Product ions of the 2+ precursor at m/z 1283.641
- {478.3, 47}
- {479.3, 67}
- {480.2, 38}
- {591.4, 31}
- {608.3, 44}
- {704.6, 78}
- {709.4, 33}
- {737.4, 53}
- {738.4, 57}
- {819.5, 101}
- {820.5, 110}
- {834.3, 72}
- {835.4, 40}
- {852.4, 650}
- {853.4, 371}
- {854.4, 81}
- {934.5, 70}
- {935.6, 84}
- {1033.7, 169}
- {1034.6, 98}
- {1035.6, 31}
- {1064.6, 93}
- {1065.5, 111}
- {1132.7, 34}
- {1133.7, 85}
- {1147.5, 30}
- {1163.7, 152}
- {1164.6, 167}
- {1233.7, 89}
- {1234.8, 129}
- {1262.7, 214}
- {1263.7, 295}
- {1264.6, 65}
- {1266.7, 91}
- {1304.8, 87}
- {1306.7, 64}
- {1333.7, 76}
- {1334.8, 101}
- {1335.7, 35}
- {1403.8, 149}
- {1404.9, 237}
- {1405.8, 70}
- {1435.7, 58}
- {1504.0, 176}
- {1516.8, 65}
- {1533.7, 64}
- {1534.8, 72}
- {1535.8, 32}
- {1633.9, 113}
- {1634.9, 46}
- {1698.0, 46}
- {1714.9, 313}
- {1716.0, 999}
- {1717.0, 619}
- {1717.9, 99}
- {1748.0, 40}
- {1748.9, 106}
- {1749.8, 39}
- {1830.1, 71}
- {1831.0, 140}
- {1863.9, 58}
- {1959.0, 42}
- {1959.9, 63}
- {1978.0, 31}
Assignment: HLEVEEDPDVVATVVDDLLTTEK
How sure: 99%
PTMs: none | Elemental formula: C111H180N26O43 | Cleavages seen: 15 of 22 | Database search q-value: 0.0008 | Precursor neutral mass: 2565.267 Da
Peak labels: 478.3: y4+; 479.3: b4+; 591.4: y5+; 608.3: b5+; 704.6: y6+; 709.4: a6+; 737.4: b6+; 819.5: y7+; 834.3: b7-H2O+; 852.4: b7+; 853.4: b7+ isotope; 934.5: y8+; 1033.7: y9+; 1034.6: y9+ isotope; 1064.6: b9+; 1132.7: y10+; 1163.7: b10+; 1233.7: y11+; 1262.7: b11+; 1304.8: y12+; 1333.7: b12+; 1403.8: y13+; 1516.8: b14-NH3+; 1533.7: b14+; 1534.8: b14+ isotope; 1698.0: y16-NH3+; 1714.9: y16+; 1748.0: b16+; 1830.1: y17+; 1959.0: y18+

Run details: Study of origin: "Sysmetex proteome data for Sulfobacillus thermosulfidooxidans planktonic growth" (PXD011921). Sample conditions: organism: Sulfobacillus thermosulfidooxidans; strain: DSM 9293; genome: GCF_900176145.1; material: planktonic cells. The digest was prepared with trypsin. MS instrument: LTQ Orbitrap Elite. The fragment scans are low resolution (about ±0.5 m/z).